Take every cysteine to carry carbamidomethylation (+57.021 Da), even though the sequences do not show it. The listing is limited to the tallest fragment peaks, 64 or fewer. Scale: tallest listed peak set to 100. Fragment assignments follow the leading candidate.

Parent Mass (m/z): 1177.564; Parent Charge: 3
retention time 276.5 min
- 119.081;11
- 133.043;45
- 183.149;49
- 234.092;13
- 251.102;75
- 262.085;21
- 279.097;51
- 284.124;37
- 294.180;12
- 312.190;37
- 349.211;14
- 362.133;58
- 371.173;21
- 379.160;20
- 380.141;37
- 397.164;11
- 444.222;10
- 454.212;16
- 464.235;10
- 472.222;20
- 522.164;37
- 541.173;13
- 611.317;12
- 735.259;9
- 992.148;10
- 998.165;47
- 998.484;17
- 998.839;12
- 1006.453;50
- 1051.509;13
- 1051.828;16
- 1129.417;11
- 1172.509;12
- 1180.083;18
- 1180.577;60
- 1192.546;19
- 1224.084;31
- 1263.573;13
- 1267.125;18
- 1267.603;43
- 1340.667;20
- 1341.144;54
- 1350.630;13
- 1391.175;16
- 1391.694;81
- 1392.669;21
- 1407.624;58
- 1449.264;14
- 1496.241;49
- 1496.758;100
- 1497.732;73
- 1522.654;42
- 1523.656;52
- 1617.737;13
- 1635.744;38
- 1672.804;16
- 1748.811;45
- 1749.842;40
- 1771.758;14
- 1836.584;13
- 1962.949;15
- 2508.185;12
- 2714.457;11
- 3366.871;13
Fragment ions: y3 349.21, y4 464.24, y9 1006.45, y11 1192.55, y12 1263.57, y13 1350.63, y14 1407.62, y15 1522.65, y16 1635.74, y17 1748.81, y19 1962.95, y23++ 1180.08, y25++ 1267.13, y26++ 1340.67, y27++ 1391.18, y29++ 1496.24, b2 279.10, b3 380.14, b10 1172.51, y16-H2O 1617.74, b3-H2O 362.13, b4-H2O 522.16, a2 251.10, internal PAD 284.12, internal PIT-H2O 294.18, internal PIT 312.19, internal CPI 371.17, internal TCPI 472.22, Imm-C(cam) 133.04, y15 isotope 1523.66
Shortlist: {"DYTCPITFSSPADITILLDGSASVGSHNFDTTK": "99%"}
Calculated monoisotopic mass: 3529.6559 Da
Share of listed intensity explained: 51%
Cleavages seen: 18 of 32
Protein match: Collagen alpha-1(VI) chain (COL6A1, P12109)

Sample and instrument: The sample analysed here came from Homo sapiens. Sample details: fraction: 04. Fragmentation used: HCD.